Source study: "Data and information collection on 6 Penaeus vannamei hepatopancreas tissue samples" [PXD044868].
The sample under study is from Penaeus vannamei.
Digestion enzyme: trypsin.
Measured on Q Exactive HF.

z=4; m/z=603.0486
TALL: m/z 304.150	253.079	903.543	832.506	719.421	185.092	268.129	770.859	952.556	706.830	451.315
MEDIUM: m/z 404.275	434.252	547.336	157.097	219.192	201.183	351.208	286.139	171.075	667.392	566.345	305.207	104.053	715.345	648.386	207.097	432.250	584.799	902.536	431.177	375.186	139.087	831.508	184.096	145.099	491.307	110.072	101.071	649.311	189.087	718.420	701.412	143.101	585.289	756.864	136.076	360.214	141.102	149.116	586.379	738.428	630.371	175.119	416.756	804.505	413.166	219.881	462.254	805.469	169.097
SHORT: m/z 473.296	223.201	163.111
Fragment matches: immonium Q 101.071, immonium M 104.053, y1 451.315, b4^2 462.254, y2 566.345, b6^2 584.799, b7^2 649.311, y3 667.392, b8^2 706.830, y4 738.428, b9^2 770.859
Sequence: (+304.21)-FRWEMNEDQMATDK(+304.21) (confidence 0.90)
Modifications: an iTRAQ 8-plex tag on the N-terminus and an iTRAQ 8-plex tag on K14
Chemical formula: C90[13C]14H161N27[15N]2O32S2
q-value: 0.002
Organism: Penaeus vannamei